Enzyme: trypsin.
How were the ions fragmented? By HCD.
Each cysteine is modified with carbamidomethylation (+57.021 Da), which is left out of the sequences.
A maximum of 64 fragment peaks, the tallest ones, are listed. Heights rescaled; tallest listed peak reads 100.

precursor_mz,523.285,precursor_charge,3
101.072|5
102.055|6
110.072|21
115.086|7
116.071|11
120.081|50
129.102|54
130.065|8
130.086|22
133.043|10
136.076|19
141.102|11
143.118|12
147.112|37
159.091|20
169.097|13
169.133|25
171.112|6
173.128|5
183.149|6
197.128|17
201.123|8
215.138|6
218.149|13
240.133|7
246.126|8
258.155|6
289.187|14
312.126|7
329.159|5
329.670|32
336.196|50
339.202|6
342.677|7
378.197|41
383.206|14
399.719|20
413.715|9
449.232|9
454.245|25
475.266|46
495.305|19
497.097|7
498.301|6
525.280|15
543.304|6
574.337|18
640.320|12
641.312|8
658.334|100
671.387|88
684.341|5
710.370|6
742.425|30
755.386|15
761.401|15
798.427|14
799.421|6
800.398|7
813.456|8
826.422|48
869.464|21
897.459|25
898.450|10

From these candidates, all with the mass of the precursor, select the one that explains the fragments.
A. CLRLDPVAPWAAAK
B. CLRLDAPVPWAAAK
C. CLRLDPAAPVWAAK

C, that is, CLRLDPAAPVWAAK.

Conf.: 0.99
Fragment ions: {"b5": 658.334, "y6": 671.387, "y1-H2O": 129.102, "y6 2+": 336.196, "b7": 826.422, "y4": 475.266, "b6 2+": 378.197, "y1": 147.112, "b5 2+": 329.670, "y7": 742.425, "b8": 897.459, "internal-APVW": 454.245, "internal-PV-CO": 169.133, "y1-NH3": 130.086, "a8": 869.464, "imm W": 159.091, "y5": 574.337, "internal-PV": 197.128, "internal-PVWAA": 525.280, "b6": 755.386, "a7": 798.427, "y3": 289.187, "internal-PVW": 383.206, "internal-PA": 169.097, "y2": 218.149, "b5-H2O": 640.320, "internal-PA-CO": 141.102, "a1": 133.043, "b7 2+": 413.715, "b8 2+": 449.232, "y8": 813.456, "a2": 246.126, "b5-NH3": 641.312, "y2-NH3": 201.123, "internal-PAA": 240.133, "internal-LRLD": 498.301, "b4": 543.304, "internal-AAPV": 339.202, "internal-WAA": 329.159}